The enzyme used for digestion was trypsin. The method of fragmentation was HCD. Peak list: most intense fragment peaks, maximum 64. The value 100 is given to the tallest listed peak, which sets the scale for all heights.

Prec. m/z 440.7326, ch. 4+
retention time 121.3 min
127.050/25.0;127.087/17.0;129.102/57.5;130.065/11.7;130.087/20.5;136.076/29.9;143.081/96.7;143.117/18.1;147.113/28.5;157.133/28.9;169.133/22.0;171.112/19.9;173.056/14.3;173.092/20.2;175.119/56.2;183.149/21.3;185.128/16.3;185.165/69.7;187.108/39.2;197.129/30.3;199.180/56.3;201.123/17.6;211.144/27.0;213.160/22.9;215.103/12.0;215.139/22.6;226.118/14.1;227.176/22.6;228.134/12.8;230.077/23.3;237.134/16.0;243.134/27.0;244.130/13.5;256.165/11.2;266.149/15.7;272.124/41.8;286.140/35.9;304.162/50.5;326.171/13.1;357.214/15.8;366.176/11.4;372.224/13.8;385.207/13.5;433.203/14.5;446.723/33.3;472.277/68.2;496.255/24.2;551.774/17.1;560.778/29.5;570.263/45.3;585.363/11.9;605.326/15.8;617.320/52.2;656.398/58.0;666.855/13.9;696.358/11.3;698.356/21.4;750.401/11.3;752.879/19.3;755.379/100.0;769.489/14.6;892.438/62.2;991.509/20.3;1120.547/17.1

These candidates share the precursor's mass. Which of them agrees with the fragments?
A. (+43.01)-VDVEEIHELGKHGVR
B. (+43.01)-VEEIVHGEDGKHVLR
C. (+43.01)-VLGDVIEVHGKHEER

(+43.01)-VLGDVIEVHGKHEER, labeled C.

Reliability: 0.99
Peaks accounted for: b1+ 143.08 | y1+ 175.12 | b2+ 256.17 | int GDV 272.12 | int LGD 286.14 | y2+ 304.16 | int EVH 366.18 | int LGDV 385.21 | y3+ 433.20 | y7++ 446.72 | y8++ 496.26 | y9-H2O++ 551.77 | y9++ 560.78 | y4+ 570.26 | y10++ 617.32 | y11++ 666.86 | y5+ 698.36 | y13++ 752.88 | y6+ 755.38 | y7+ 892.44 | y8+ 991.51 | y9+ 1120.55